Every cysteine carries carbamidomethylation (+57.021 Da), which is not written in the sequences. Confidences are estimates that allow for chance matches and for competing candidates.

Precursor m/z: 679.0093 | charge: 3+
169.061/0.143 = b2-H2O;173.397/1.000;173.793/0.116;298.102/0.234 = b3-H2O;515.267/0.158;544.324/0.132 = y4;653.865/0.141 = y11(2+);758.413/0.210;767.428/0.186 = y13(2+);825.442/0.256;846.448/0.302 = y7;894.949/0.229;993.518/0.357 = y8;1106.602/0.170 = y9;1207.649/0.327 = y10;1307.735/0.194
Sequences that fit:
  EGEADQVVTLFSSQFHIK [fairly high, 90%]
PTMs: none; Molecular formula: C91H139N23O30; Calculated mass: 2034.0058 Da; Share of listed intensity explained: 48%; Bond coverage: 7 of 17; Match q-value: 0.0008; Protein: GMP synthase [glutamine-hydrolyzing] (guaA, A0A0D8FXT2); Species: Ferrimicrobium acidiphilum; Neutral mass: 2034.006 Da; Residues whose order the peaks leave open: E1-D5, Q6-V7, S12-Q14, F15-K18

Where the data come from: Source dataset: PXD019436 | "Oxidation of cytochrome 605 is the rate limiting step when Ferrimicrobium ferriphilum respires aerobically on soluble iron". Taxon: Ferrimicrobium acidiphilum DSM 19497. Sample details: run type: fraction series; strain: DSM 19497; material: cells; fraction: basic reverse phase fraction 01. Protein digestion was performed with trypsin. Fragment spectra were generated by HCD and measured on Orbitrap Fusion.